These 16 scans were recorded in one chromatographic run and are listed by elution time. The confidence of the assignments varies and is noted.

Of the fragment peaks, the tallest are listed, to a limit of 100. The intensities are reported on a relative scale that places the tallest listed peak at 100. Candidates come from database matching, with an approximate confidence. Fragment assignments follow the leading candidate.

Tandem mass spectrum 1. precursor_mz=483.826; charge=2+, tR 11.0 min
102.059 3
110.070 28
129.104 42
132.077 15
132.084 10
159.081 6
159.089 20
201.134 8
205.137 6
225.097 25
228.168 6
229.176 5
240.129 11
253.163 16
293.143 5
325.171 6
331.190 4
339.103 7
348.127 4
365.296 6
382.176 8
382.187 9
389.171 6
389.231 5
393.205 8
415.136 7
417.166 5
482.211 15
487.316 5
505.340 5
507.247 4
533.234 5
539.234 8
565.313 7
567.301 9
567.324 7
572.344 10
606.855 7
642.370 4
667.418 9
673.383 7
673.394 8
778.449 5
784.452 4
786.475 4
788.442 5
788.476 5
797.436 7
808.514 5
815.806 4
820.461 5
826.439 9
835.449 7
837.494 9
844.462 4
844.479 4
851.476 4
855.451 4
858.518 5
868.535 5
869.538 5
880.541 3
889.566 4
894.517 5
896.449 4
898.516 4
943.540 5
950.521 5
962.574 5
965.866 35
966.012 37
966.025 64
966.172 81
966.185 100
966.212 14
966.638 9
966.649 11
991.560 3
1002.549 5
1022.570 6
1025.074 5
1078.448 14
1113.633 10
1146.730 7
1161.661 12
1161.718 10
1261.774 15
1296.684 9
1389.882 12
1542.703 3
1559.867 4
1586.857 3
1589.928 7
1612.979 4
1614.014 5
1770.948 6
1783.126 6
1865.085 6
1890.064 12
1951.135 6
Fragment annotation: none made
Proposed peptide: unassigned
Precursor neutral mass: 965.637 Da

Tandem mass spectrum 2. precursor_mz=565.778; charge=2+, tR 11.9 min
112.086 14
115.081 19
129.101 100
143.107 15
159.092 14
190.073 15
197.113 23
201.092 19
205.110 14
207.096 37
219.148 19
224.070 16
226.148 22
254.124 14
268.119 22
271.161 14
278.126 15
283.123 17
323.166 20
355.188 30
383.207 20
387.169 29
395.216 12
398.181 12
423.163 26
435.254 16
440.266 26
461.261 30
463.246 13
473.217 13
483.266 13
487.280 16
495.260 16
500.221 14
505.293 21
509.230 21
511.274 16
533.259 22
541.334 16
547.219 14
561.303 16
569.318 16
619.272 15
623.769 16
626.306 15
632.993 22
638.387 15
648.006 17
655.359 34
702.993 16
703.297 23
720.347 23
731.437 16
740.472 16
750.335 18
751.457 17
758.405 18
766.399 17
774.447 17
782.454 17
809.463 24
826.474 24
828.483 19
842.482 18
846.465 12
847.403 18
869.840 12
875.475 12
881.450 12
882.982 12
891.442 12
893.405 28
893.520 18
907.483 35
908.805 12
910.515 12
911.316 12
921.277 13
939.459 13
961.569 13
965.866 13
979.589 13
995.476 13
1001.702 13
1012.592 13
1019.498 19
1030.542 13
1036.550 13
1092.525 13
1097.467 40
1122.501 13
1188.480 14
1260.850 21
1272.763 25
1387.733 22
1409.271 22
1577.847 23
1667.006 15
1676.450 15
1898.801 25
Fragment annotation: none made
Proposed peptide: unassigned
Precursor neutral mass: 1129.541 Da

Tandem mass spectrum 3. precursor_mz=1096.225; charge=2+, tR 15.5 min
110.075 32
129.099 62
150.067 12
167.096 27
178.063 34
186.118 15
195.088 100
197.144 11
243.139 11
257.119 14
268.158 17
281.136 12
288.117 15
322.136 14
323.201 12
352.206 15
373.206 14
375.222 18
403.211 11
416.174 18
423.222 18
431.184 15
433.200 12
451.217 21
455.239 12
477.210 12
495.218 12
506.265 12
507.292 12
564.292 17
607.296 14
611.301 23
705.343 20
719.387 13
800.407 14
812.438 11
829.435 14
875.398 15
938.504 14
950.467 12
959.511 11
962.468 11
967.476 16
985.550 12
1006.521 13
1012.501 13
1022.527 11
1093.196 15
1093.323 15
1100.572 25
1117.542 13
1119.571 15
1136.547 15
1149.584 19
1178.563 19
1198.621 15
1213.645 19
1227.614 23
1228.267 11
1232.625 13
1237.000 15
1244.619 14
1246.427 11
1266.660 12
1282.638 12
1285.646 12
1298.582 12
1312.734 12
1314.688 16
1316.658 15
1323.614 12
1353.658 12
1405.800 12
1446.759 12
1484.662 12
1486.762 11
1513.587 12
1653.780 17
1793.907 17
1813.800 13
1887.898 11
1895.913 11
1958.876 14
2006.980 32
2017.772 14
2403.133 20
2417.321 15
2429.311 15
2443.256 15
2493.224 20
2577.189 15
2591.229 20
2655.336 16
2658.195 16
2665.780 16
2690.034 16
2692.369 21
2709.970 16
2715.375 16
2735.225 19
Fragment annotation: none made
Proposed peptide: unassigned
Precursor neutral mass: 2190.435 Da

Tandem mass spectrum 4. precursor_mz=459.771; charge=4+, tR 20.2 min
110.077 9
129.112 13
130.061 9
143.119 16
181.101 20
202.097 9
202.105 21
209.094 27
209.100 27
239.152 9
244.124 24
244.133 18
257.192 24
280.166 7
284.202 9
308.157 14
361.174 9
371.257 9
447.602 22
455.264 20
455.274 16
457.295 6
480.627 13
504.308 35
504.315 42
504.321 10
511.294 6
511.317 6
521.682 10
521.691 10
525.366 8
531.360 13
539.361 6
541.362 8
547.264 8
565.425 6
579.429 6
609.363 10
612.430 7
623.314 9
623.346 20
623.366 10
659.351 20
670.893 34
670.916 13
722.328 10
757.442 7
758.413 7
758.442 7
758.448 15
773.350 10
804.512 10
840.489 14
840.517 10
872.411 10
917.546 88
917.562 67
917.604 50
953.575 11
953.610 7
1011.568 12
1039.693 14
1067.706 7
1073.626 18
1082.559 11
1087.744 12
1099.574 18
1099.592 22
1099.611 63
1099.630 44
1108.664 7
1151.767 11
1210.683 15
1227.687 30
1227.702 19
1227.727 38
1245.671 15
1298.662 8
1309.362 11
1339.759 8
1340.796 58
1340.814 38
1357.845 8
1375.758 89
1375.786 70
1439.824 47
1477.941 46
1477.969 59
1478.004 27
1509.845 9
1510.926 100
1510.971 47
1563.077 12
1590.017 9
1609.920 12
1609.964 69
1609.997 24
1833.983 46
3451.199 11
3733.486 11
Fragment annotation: 659.351 [y6], 758.442 [y7 +V], 1099.611 [y10 +ANR], 1227.702 [y11 +K], 1340.796 [y12 +L], 670.893 [y12(2+)], 447.602 [y12(3+)], 480.627 [y13(3+) +V], 1510.926 [y14 +A], 504.308 [y14(3+)], 1609.964 [y15 +V], 609.363 [b6], 455.264 [b12(3+)], 1011.568 [y9-17], 1210.683 [y11-17], 209.094 [b2-18], 308.157 [b3-18], 129.112 [immonium R]
Proposed peptide: EPVAVLKANRVWGALRG
Estimated probability: 0.95
Could also be: none found
Precursor neutral mass: 1835.055 Da | Stretches of unproven order: E1-P2, A8-R10, G13-G17

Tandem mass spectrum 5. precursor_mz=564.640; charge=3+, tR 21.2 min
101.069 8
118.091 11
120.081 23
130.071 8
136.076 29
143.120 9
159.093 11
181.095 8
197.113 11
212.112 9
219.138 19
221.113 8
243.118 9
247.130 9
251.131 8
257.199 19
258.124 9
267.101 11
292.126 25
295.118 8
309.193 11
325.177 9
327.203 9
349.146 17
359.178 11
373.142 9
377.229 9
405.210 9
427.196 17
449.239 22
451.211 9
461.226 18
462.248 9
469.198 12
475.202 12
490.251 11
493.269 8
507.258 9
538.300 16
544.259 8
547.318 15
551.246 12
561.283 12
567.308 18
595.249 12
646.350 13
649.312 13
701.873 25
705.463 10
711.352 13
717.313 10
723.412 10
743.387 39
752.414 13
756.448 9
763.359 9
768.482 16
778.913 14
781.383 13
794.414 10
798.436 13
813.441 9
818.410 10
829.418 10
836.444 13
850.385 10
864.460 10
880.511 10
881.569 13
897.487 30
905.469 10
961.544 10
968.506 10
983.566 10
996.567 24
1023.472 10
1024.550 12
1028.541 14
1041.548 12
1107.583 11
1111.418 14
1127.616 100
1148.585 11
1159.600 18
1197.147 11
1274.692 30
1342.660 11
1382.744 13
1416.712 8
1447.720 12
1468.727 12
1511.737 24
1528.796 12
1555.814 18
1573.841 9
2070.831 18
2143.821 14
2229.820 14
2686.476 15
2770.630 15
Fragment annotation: 292.126 [b2 +YQ], 349.146 [b3 +G], 798.436 [b7], 897.487 [b8 +V], 996.567 [b9 +V], 1127.616 [b10 +M], 1274.692 [b11 +F], 701.873 [b12(2+) +Q], 1382.744 [y13-18], 743.387 [b13-18(2+)], 778.913 [b14-18(2+)], 120.081 [immonium F], 136.076 [immonium Y]
Proposed peptide: YQGIKHAVVMFQTAV
Estimated probability: 0.85
Could also be: none found
Precursor neutral mass: 1690.898 Da | Stretches of unproven order: Y1-Q2, I4-A7, T13-V15

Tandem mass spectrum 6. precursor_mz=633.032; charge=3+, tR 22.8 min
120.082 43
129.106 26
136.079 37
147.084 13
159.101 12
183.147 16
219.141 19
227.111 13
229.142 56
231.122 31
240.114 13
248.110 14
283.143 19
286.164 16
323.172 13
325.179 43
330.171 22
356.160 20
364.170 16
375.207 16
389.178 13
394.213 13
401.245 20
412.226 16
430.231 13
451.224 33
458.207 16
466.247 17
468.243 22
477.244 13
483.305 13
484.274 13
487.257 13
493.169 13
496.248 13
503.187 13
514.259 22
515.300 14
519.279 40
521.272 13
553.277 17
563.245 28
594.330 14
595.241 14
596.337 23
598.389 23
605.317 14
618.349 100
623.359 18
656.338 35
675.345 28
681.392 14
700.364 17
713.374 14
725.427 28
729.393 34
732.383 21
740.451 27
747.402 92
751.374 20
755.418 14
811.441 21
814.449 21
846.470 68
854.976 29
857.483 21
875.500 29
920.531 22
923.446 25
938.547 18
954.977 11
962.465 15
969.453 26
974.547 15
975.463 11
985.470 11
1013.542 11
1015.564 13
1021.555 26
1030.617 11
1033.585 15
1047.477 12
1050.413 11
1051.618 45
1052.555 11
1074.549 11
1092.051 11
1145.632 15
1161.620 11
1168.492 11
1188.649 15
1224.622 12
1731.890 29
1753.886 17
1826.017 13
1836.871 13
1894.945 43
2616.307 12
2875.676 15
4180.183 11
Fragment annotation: 519.279 [y5], 618.349 [y6 +V], 747.402 [y7 +E], 846.470 [y8 +V], 938.547 [b9], 1051.618 [b10 +L], 854.976 [b16(2+)], 729.393 [y7-18], 920.531 [b9-18], 1033.585 [b10-18], 681.392 [b13-17(2+)]
Proposed peptide: KVPQVSTPTLVEVSRSLG
Estimated probability: 0.90
Could also be: none found
Precursor neutral mass: 1896.074 Da | Stretches of unproven order: K1-T9, S14-S16, L17-G18

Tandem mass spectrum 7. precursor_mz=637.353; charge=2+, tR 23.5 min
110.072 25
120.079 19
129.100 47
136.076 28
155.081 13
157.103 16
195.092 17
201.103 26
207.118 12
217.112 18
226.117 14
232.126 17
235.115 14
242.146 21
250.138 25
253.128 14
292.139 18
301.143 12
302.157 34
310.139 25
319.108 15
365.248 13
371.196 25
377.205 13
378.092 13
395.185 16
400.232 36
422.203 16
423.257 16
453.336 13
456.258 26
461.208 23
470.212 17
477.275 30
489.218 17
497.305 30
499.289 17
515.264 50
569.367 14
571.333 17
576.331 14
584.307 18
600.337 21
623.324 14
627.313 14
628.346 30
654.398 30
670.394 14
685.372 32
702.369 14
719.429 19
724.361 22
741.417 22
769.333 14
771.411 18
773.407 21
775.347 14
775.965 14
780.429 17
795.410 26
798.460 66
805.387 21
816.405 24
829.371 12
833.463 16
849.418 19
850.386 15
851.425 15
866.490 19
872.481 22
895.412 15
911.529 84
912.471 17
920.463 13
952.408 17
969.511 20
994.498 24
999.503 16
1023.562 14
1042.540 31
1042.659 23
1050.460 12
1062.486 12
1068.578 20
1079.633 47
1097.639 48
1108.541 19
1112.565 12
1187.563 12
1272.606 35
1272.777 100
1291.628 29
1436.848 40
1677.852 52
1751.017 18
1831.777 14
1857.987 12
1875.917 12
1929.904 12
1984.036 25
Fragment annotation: 232.126 [y3 +VGG], 515.264 [b6], 628.346 [b7 +I], 741.417 [b8 +I], 798.460 [b9 +G], 911.529 [b10 +L], 571.333 [b12(2+) +MV], 600.337 [y13-17(2+)], 780.429 [b9-18]
Proposed peptide: GSNKGAIIGLMVGG
Estimated probability: 0.80
Could also be: none found
Precursor neutral mass: 1272.691 Da

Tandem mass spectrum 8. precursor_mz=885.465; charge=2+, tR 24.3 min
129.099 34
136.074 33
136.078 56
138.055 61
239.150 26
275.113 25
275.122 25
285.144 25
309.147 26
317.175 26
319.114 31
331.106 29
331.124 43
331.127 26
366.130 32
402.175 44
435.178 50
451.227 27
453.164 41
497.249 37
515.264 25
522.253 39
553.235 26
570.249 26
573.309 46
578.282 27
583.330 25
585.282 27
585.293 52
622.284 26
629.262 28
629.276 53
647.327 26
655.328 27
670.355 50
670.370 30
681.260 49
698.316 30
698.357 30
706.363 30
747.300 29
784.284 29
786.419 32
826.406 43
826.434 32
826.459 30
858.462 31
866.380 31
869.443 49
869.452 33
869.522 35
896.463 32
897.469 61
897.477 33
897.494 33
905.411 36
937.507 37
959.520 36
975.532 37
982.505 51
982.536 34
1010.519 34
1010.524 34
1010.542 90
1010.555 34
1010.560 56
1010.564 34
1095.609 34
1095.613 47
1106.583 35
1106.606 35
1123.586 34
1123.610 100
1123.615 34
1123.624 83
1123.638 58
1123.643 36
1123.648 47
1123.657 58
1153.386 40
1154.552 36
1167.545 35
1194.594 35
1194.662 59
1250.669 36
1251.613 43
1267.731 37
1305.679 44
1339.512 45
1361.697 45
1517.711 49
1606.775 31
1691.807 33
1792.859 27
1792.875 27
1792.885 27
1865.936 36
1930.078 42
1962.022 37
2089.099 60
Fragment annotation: 585.282 [b5], 698.357 [b6 +L], 826.406 [b7 +Q], 897.469 [b8 +A], 1010.542 [b9 +L], 1123.624 [b10 +I], 1194.662 [b11 +A], 1106.606 [b10-17]
Proposed peptide: NREANLQALIATGGDIN
Estimated probability: 0.70
Could also be: none found
Precursor neutral mass: 1768.915 Da

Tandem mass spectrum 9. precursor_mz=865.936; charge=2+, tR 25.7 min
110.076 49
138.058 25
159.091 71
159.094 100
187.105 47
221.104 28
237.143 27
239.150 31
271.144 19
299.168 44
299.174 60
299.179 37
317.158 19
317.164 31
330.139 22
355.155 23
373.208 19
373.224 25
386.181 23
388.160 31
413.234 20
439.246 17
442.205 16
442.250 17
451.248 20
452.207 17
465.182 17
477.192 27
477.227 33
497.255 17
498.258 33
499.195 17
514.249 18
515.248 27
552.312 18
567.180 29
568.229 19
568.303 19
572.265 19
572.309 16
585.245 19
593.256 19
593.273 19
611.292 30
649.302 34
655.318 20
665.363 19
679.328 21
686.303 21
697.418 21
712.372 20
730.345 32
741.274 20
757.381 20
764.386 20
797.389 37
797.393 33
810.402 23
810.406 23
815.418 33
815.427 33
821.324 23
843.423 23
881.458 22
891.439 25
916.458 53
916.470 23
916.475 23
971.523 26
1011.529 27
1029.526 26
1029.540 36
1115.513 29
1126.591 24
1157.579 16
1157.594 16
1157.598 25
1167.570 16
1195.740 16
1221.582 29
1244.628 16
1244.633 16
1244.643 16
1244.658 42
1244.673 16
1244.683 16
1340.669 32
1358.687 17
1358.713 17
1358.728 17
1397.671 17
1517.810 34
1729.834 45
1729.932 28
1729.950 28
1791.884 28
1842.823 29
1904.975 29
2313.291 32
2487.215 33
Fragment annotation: 1029.540 [y10], 1157.594 [y12 +GA], 1244.628 [y13 +S], 1358.687 [y14 +N], 187.105 [b2 +VS], 815.418 [b8], 916.458 [b9 +T], 1397.671 [b14], 1011.529 [y10-18], 1340.669 [y14-18], 797.393 [b8-18], 159.091 [immonium W]
Proposed peptide: VSWNSGALTSGVHTFPA
Estimated probability: 0.95
Could also be: none found
Precursor neutral mass: 1729.857 Da | Stretches of unproven order: V1-S2, G6-A7, S10-T14, F15-A17

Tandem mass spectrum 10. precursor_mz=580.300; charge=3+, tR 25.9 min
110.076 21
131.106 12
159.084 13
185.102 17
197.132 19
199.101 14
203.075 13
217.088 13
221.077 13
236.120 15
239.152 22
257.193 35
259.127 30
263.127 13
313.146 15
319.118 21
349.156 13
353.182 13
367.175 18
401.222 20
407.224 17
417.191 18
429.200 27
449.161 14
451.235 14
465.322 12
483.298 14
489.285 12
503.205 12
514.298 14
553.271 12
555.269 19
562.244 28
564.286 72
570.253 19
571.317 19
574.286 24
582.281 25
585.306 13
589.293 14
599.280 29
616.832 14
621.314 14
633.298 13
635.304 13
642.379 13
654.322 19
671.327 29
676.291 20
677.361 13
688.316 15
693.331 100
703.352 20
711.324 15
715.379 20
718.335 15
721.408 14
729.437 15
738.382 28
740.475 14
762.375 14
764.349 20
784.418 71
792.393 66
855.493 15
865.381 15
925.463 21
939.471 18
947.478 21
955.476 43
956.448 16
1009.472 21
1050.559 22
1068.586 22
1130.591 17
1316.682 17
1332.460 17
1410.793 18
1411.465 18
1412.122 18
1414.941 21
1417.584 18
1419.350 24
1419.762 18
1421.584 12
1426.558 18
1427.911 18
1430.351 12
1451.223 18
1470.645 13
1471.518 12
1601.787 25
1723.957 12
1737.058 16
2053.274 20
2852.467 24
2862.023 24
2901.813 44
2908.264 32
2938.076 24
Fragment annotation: 564.286 [y4], 693.331 [y5 +E], 792.393 [y6 +V], 955.476 [y7 +Y], 671.327 [b6], 784.418 [b7 +L], 947.478 [b8 +Y], 676.291 [y5-17], 582.281 [b5-18], 574.286 [precursor-18(3+)]
Proposed peptide: KDENLALYVENQFR
Estimated probability: 0.90
Could also be: none found
Precursor neutral mass: 1737.878 Da | Stretches of unproven order: K1-A6, N11-R14

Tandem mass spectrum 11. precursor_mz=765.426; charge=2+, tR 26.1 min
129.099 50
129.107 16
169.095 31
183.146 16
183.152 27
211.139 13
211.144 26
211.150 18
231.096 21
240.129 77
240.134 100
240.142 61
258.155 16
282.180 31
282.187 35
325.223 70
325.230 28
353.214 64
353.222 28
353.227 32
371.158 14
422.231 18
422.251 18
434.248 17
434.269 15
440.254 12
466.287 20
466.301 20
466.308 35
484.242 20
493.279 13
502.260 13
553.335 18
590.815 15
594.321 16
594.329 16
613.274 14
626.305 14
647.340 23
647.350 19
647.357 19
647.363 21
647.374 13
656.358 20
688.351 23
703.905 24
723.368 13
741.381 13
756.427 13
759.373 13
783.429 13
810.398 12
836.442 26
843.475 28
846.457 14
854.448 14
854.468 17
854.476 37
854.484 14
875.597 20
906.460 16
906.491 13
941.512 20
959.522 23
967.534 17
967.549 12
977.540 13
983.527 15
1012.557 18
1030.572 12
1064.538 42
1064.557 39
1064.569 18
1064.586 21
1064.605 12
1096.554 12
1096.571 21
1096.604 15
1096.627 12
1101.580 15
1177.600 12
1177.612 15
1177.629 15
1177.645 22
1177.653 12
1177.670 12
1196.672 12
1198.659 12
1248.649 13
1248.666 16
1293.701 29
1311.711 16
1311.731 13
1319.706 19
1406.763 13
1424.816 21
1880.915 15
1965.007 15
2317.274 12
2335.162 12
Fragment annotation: 434.269 [y4], 906.491 [y8], 1064.538 [y10 +SA], 1177.629 [y11 +L], 1248.666 [y12 +A], 1319.706 [y13 +A], 211.144 [b2 +LP], 282.180 [b3 +A], 353.222 [b4 +A], 466.301 [b5 +L], 553.335 [b6 +S], 854.468 [b9 +ATE], 967.549 [b10 +I], 1096.604 [b11 +E], 1311.711 [b13 +KS], 656.358 [b13(2+)], 1424.816 [b14 +I], 959.522 [y9-18], 836.442 [b9-18], 1293.701 [b13-18], 647.357 [b13-18(2+)], 1406.763 [b14-18], 703.905 [b14-18(2+)], 183.152 [a2], 325.223 [a4], 756.427 [precursor-18(2+)], 240.134 [int PAA], 440.254 [int PAALS]
Proposed peptide: LPAALSATEIEKSIS
Estimated probability: 0.98
Could also be: none found
Precursor neutral mass: 1528.837 Da | Stretches of unproven order: L1-P2, T8-E9, K12-S13

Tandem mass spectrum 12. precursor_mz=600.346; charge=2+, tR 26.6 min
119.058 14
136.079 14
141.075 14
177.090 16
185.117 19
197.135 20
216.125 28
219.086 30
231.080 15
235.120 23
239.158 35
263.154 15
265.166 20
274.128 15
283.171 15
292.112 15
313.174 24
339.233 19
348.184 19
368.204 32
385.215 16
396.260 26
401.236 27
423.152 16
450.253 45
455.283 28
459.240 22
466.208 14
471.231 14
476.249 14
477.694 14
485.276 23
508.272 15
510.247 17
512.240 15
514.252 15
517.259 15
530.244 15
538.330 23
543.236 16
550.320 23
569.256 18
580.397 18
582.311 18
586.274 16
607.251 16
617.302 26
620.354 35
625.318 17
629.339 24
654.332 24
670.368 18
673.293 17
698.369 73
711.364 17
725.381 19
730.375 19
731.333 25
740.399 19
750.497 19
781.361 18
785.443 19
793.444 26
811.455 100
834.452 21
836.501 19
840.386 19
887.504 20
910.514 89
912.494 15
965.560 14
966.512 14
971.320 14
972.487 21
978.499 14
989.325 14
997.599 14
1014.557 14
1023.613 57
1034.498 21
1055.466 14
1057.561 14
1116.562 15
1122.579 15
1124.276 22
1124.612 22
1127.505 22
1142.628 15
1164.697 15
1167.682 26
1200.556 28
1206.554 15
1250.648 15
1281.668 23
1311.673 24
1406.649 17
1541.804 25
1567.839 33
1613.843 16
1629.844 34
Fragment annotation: 177.090 [y2 +SA], 283.171 [b3 +GPK], 396.260 [b4 +L], 538.330 [b6 +AA], 698.369 [b8 +CG], 811.455 [b9 +I], 910.514 [b10 +V], 1023.613 [b11 +L], 265.166 [b3-18], 793.444 [b9-18], 670.368 [a8]
Proposed peptide: GPKLAACGIVLSA
Estimated probability: 0.90
Could also be: none found
Precursor neutral mass: 1198.677 Da | Stretches of unproven order: G1-K3, C7-G8, S12-A13

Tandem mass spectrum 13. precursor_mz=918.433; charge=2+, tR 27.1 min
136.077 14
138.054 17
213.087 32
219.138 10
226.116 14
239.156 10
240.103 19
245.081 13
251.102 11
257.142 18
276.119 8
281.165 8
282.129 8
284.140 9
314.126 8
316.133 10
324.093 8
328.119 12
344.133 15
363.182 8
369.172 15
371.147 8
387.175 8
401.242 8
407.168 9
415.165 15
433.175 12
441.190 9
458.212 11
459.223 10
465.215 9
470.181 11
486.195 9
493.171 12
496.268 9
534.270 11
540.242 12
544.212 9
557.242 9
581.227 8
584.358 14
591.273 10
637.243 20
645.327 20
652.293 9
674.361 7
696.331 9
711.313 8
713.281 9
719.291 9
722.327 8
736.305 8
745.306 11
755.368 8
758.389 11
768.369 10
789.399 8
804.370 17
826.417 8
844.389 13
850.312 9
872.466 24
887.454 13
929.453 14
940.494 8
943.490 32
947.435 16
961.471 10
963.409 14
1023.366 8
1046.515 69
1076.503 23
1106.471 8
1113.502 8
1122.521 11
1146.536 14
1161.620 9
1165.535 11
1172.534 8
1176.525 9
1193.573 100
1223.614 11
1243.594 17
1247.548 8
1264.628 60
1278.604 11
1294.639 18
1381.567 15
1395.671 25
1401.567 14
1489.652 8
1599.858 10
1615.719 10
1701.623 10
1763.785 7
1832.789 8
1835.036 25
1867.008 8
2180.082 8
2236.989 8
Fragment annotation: 645.327 [y5], 872.466 [y7 +NI], 943.490 [y8 +A], 1046.515 [y9 +C], 1193.573 [y10 +F], 1264.628 [y11 +A], 1395.671 [y12 +M], 804.370 [y14(2+) +PD], 441.190 [b4], 1176.525 [y10-17], 415.165 [int PDMA]
Proposed peptide: LDPDMAFCANIRQQDV
Estimated probability: 0.99
Could also be: none found
Precursor neutral mass: 1834.851 Da | Stretches of unproven order: L1-D2, P3-D4, N10-I11, R12-V16

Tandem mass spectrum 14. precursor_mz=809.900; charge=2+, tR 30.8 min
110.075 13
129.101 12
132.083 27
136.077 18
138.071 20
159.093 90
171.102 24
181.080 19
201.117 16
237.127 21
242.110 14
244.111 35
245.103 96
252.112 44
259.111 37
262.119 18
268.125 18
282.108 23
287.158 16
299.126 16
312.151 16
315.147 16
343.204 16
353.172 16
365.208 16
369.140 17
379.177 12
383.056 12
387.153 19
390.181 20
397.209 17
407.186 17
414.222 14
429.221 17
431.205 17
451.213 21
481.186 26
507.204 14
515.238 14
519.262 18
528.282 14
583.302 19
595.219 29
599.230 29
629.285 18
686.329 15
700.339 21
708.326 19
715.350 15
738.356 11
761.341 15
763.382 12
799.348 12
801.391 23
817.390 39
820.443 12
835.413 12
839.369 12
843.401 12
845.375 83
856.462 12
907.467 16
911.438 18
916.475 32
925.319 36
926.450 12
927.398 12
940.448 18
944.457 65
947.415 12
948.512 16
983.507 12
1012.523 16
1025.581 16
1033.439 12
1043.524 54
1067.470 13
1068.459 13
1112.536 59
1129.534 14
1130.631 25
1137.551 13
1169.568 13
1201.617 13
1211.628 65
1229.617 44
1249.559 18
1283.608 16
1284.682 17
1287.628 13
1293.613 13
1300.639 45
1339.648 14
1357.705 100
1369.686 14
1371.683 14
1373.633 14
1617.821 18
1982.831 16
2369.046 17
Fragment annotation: 262.119 [y2 +WG], 390.181 [y4 +AG], 481.186 [b4], 708.326 [b6 +IN], 845.375 [b7 +H], 944.457 [b8 +V], 1043.524 [b9 +V], 1229.617 [b11 +SV], 1300.639 [b12 +A], 926.450 [b8-18], 1112.536 [b10-18], 1211.628 [b11-18], 1283.608 [b12-17], 1339.648 [b13-18], 763.382 [b14-18(2+)], 817.390 [a7], 1201.617 [a11], 801.391 [precursor-17(2+)], 315.147 [int AGW], 136.077 [immonium Y], 159.093 [immonium W]
Proposed peptide: DTTYINHVVSVAGWG
Estimated probability: 0.95
Could also be: none found
Precursor neutral mass: 1617.785 Da | Stretches of unproven order: D1-Y4, I5-N6, S10-V11, W14-G15

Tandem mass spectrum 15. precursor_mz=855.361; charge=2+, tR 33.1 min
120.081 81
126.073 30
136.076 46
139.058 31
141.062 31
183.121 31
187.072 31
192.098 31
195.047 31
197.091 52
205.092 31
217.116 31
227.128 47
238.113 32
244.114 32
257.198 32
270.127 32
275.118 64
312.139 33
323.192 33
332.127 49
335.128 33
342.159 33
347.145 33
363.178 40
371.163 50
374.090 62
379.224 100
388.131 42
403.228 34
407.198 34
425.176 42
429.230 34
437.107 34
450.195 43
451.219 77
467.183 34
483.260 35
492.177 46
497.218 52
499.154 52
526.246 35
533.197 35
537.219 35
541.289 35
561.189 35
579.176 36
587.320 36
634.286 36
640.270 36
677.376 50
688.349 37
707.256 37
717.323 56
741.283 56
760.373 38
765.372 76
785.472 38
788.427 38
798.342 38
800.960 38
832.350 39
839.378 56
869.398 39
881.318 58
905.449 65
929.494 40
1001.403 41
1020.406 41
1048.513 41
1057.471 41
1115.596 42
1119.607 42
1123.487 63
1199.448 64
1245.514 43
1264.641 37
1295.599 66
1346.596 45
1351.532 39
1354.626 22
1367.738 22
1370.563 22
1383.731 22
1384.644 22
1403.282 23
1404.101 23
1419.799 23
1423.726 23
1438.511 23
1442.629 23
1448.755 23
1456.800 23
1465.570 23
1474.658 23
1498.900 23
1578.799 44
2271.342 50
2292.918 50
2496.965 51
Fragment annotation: none made
Proposed peptide: no confident match
Precursor neutral mass: 1708.707 Da

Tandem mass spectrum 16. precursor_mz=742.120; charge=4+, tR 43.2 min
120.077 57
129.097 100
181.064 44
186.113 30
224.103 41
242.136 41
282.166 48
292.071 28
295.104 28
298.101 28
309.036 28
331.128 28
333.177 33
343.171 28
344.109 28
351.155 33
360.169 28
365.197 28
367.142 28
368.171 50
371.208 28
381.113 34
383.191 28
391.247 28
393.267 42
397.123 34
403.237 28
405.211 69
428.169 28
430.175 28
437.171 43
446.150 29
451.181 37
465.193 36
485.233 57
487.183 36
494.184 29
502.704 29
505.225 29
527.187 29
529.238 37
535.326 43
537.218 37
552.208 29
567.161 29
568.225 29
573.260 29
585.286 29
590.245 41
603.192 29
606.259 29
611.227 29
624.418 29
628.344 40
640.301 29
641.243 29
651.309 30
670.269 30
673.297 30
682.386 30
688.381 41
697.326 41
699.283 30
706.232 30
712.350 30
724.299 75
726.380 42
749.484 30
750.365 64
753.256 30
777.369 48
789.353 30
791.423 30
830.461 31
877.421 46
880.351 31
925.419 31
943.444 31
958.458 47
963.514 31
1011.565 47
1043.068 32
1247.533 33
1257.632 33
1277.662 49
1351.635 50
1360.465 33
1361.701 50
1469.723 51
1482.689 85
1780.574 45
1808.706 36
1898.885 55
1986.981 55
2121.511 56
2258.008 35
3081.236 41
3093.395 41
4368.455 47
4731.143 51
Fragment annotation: none made
Proposed peptide: no confident match
Precursor neutral mass: 2964.451 Da

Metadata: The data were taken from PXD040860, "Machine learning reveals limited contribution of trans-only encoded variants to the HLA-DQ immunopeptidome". The sample was prepared from Homo sapiens. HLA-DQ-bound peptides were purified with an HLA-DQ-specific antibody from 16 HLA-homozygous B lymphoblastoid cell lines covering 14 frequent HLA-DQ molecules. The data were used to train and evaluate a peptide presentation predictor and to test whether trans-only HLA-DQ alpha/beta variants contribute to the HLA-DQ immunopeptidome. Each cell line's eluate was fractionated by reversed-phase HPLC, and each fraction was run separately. Conditions of this sample: run type: fraction series; strain: IHW09013; material: HLA-homozygous B lymphoblastoid cells; medium: RPMI with 15% fetal bovine serum and sodium pyruvate; extract: HLA-DQ-bound peptides (SPVL3 antibody affinity eluate); fraction: RP-HPLC fraction 23. Digestion: none; peptides measured without protease treatment. Mass spectrometer used: TripleTOF 5600.